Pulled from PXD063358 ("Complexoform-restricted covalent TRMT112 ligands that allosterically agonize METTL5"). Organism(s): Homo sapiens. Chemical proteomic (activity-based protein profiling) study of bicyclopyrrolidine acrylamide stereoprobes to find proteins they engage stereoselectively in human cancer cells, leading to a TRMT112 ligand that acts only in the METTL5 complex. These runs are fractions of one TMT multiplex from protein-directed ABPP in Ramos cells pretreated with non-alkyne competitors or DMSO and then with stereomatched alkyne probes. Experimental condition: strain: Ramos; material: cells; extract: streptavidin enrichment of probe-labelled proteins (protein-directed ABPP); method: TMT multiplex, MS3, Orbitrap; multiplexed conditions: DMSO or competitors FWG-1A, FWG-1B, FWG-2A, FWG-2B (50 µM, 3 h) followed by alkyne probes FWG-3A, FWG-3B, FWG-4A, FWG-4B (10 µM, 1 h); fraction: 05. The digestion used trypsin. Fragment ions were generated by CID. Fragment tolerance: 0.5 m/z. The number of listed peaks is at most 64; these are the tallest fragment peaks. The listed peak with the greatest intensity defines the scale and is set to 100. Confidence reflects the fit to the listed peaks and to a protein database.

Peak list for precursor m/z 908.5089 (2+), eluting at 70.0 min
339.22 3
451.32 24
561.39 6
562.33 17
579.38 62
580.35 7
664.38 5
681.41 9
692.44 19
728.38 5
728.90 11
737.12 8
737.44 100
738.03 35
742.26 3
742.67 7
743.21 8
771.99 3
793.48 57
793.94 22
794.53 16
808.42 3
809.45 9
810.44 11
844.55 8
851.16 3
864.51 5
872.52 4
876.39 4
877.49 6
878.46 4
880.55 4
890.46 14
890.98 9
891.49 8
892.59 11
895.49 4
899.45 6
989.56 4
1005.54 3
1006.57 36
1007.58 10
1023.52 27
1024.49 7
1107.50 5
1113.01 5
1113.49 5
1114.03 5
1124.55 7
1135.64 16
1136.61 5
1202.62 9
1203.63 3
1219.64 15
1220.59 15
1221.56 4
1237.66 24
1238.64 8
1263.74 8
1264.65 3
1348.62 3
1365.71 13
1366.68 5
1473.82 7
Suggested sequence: DNLPLQENVTIQK(+304.21)
Est. probability: 99%
Other candidates: none
Error: -1.7 ppm | Share of listed intensity explained: 73% | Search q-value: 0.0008 | Taxon: Homo sapiens | Stretches of unproven order: P4-L5
Assignments: y1 at 451.32, y2-H2O at 561.39, y2-NH3 at 562.33, y2 at 579.38, y2 13C at 580.35, b6-NH3 at 664.38, b6 at 681.41, y3 at 692.44, y10++ at 737.44, y4 at 793.48, y11++ at 793.94, b7 at 810.44, y12++ at 851.16, y5 at 892.59, y6-NH3 at 989.56, b9-H2O at 1005.54, y6 at 1006.57, y6 13C at 1007.58, b9 at 1023.52, b9 13C at 1024.49, b10-NH3 at 1107.50, b10 at 1124.55, y7 at 1135.64, y7 13C at 1136.61, b11-H2O at 1219.64, b11-NH3 at 1220.59, b11-NH3 13C at 1221.56, b11 at 1237.66, b11 13C at 1238.64, y8 at 1263.74, y8 13C at 1264.65, b12-NH3 at 1348.62, b12 at 1365.71, b12 13C at 1366.68, y10 at 1473.82